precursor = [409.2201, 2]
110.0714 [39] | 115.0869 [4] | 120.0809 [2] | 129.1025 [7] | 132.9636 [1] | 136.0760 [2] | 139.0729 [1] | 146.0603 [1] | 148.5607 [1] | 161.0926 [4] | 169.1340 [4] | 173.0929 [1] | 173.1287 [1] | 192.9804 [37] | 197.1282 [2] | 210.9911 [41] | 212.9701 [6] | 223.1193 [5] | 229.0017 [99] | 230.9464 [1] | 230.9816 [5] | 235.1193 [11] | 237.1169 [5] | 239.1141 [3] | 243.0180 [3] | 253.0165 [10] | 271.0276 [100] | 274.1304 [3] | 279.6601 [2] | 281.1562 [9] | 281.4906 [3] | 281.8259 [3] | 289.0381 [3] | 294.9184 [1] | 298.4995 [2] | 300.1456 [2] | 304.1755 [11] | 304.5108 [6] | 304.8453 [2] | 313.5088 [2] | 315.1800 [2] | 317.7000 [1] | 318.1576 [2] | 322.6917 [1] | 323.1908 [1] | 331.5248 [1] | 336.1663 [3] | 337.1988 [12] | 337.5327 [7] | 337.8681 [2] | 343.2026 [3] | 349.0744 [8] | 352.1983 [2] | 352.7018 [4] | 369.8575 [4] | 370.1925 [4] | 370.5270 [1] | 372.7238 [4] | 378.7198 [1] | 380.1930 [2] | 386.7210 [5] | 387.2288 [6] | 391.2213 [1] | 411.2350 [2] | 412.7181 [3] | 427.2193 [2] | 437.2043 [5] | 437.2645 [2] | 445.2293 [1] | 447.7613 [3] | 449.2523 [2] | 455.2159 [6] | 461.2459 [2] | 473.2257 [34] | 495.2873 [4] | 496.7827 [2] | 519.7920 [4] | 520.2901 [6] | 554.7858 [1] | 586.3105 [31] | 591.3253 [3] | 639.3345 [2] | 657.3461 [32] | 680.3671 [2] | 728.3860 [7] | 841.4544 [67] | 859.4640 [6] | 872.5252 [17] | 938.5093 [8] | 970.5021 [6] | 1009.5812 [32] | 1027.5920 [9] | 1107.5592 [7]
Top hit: HPTHLAAA (confidence 0.99)
Formula: C36H56N12O10 | Mass error: +1.7 ppm | Explained intensity: 23% | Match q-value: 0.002 | Taxon: Homo sapiens | Residues the ladder does not order: none
Annotated peaks:
110.07  imm H
161.09  y2
235.12  b2
237.12  b4 2+
318.16  b3-H2O
336.17  b3
352.20  int. THL
445.23  a4
449.25  int. PTHL
455.22  b4-H2O
473.23  b4
520.29  int. PTHLA
586.31  b5
591.33  int. PTHLAA
639.33  b6-H2O
657.35  b6
680.37  y7
728.39  b7

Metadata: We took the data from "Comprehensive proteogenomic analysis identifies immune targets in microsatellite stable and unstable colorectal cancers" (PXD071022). Taxonomy: Homo sapiens. Conditions of this sample: material: primary tumor tissue (colon); clinical group: colorectal adenocarcinoma; extract: HLA class I peptides (W6/32 immunoprecipitation). Digestion enzyme: none used. MS instrument: Orbitrap Ascend.